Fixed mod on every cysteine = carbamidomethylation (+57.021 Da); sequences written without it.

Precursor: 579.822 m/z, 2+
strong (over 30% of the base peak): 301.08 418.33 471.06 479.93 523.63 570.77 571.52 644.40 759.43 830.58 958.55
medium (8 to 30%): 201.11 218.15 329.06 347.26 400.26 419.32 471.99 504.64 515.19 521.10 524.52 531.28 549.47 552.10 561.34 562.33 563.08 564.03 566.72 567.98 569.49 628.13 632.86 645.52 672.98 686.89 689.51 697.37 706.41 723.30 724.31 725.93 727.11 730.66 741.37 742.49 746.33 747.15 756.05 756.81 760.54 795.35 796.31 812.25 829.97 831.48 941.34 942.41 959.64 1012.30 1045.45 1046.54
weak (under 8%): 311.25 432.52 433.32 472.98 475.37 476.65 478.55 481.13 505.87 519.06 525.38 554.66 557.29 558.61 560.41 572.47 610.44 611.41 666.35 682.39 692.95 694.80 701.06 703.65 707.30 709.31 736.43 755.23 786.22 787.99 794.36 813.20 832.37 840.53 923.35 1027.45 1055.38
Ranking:
#1 ISQADLLAEAK	99%
Calculated monoisotopic mass: 1157.6292 Da; Bonds covered: 10 of 10; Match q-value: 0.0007; From protein: 5-methyltetrahydropteroyltriglutamate--homocysteine S-methyltransferase (LEL_09810, A0A162LFQ0); Precursor neutral mass: 1157.629 Da
Fragment ions: 218.15 [y2]; 347.26 [y3]; 418.33 [y4]; 531.28 [y5]; 644.40 [y6]; 759.43 [y7]; 830.58 [y8]; 958.55 [y9]; 479.93 [y9++]; 1045.45 [y10]; 523.63 [y10++]; 201.11 [b2]; 329.06 [b3]; 400.26 [b4]; 515.19 [b5]; 628.13 [b6]; 741.37 [b7]; 941.34 [b9]; 1012.30 [b10]; 1027.45 [y10-H2O]; 311.25 [b3-H2O]; 723.30 [b7-H2O]; 794.36 [b8-H2O]; 795.35 [b8-NH3]; 923.35 [b9-H2O]; 301.08 [a3]; 570.77 [precursor-H2O++]; 419.32 [y4 13C]; 645.52 [y6 13C]; 742.49 [b7 13C]; 760.54 [y7 13C]; 831.48 [y8 13C]; 942.41 [b9 13C]; 959.64 [y9 13C]

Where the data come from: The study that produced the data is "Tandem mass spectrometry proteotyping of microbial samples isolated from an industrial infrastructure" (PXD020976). Protein digestion was performed with trypsin. The instrument was LTQ Orbitrap. Expect fragment mass errors of up to 0.5 m/z.